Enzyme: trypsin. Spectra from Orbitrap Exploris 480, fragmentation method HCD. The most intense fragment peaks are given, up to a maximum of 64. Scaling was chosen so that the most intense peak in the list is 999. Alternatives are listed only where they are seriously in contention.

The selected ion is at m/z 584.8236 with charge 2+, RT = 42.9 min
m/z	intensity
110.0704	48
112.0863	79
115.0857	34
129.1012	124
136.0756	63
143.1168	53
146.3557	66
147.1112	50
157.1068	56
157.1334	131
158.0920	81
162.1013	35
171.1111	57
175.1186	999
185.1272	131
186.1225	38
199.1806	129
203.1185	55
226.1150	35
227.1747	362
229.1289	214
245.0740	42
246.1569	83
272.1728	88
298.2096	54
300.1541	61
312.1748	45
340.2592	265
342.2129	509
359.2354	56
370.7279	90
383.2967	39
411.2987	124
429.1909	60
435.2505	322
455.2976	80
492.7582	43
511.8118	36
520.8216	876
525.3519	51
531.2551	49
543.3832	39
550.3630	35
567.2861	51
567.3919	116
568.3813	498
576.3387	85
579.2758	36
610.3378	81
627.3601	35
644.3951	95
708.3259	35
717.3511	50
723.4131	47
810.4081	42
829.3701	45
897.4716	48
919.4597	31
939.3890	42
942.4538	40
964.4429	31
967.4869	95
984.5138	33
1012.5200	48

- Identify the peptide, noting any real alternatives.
  ALDELAQRPR 99%

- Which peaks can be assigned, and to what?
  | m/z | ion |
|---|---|
| 175.12 | y1 |
| 272.17 | y2 |
| 627.36 | y5 |
| 370.73 | y6^2 |
| 435.25 | y7^2 |
| 984.51 | y8 |
| 492.76 | y8^2 |
| 185.13 | b2 |
| 300.15 | b3 |
| 429.19 | b4 |
| 897.47 | b8 |
| 157.11 | y1-18 |
| 158.09 | y1-17 |
| 610.34 | y5-17 |
| 723.41 | y6-17 |
| 967.49 | y8-17 |
| 157.13 | a2 |
| 112.09 | imm. R-17 |

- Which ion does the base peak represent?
  The identity of the m/z 175.1186 peak is y1: the last residue (R), charge 1+.

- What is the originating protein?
  Periplasmic protein (BILFYP9_00553, A0A6N2REN0, Bacteroides intestinalis), residues 100 to 109 (not unique: other genes encoding it, 3).

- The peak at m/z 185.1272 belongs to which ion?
  Ion: b2. m/z: 185.1272. Corresponds to the first 2 residues (AL), charge 1+.

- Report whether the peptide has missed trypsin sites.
  There are none.